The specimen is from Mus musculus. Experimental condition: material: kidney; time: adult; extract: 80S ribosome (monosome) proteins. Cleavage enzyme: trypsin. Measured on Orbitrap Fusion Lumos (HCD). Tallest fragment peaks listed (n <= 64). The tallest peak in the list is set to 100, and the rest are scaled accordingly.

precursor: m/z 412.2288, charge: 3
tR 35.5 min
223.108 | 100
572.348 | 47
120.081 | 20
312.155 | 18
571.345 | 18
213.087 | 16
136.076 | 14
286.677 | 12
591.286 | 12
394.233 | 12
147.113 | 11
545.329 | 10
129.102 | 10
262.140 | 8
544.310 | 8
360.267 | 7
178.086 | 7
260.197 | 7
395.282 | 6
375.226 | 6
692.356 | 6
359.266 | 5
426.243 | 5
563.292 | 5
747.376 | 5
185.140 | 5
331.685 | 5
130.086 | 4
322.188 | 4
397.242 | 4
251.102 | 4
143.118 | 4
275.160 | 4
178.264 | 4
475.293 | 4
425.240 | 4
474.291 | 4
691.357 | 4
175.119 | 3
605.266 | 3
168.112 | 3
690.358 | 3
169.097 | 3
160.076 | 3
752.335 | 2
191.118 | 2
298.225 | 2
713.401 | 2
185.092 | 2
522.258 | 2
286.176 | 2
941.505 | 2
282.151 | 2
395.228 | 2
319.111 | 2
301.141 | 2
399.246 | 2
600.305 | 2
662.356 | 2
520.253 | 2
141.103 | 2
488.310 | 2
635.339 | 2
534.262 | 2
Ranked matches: {"FTRGEVGLLDK": "very high, 99%"}
Calculated mass: 1233.6717 Da; Matched intensity: 21%; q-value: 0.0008; Protein's organism: Mus musculus; Residues the ladder does not order: T2-E5
Matched peaks:
  120.08 F immonium
  129.10 y1-H2O
  130.09 y1-NH3
  147.11 y1
  262.14 y2
  375.23 y3
  488.31 y4
  544.31 y10(2+)
  545.33 y5
  563.29 a5
  591.29 b5
  690.36 b6
  747.38 b7